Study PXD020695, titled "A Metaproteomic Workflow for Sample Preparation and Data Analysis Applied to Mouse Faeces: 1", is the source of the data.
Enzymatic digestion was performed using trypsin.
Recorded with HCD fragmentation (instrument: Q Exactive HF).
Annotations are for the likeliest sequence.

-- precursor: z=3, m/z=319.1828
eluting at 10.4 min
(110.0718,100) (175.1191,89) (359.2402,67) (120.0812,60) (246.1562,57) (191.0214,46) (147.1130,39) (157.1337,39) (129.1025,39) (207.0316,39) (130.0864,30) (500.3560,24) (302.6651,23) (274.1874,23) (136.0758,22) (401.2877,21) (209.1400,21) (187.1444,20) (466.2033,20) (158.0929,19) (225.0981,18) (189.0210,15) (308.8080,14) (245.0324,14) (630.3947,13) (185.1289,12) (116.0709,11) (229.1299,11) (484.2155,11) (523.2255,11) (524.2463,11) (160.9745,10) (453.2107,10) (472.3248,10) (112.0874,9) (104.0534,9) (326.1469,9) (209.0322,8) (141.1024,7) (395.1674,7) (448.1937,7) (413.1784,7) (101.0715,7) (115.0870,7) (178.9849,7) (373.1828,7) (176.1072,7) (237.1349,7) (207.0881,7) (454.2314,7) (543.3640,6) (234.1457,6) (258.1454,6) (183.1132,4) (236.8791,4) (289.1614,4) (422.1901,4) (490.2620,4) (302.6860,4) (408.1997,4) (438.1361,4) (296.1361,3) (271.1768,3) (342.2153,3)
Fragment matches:
y1 +R 175.1191
y2 +A 246.1562
y3 +L 359.2402
y4 +I 472.3248
y5 +A 543.3640
y6 +S 630.3947
b3 +TSH 326.1469
b4 +S 413.1784
b5 +A 484.2155
y1-NH3 158.0929
y2-NH3 229.1299
y3-NH3 342.2153
b4-H2O 395.1674
b5-H2O 466.2033
HSA internal 296.1361
imm. H 110.0718
imm. R-NH3 112.0874
First choice: TSHSAILAR [confident]
PTMs: none
Elemental formula: C40H70N14O13
Calculated mass: 954.5247 Da
Precursor mass error: +2.0 ppm
Share of listed intensity explained: 39%
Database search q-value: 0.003